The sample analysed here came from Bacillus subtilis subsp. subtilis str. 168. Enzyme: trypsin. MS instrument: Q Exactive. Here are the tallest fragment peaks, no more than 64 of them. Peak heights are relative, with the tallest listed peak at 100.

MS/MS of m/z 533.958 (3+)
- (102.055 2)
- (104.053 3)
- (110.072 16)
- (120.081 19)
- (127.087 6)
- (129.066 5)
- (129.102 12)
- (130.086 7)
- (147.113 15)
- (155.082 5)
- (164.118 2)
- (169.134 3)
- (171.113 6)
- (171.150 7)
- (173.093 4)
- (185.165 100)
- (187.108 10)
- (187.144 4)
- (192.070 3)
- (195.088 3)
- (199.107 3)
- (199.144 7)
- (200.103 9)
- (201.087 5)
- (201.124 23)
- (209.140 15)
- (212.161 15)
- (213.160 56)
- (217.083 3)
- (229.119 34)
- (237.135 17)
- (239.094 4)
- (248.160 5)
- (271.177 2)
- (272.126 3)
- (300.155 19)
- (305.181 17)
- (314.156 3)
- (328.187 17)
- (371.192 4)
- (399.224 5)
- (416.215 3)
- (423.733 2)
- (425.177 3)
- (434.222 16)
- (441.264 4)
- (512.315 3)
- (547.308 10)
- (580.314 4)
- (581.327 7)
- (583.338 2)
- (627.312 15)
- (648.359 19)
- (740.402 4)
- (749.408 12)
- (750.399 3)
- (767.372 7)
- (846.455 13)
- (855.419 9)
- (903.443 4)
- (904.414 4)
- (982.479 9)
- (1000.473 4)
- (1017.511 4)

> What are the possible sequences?
IVVEAANGPTTLEGTK
Assignment confidence: 0.99

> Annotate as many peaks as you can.
102.055 imm. E, 127.087 internal GP-CO, 129.102 y(1)-H2O+, 130.086 y(1)-NH3+, 147.113 y(1)+, 155.082 internal GP, 171.113 internal PT-CO, 171.150 internal VV-CO, 173.093 internal EA-CO, 185.165 a(2)+, 199.107 internal PT, 199.144 internal VV, 201.087 internal EA, 201.124 internal VE-CO, 213.160 b(2)+, 229.119 internal VE, 248.160 y(2)+, 272.126 internal EAA, 300.155 internal VEA, 305.181 y(3)+, 328.187 internal VVE, 371.192 internal VEAA, 399.224 internal VVEA, 416.215 y(4)-H2O+, 423.733 y(8)++, 434.222 y(4)+, 441.264 b(4)+, 512.315 b(5)+, 547.308 y(5)+, 583.338 b(6)+, 648.359 y(6)+, 749.408 y(7)+, 846.455 y(8)+, 1017.511 y(10)+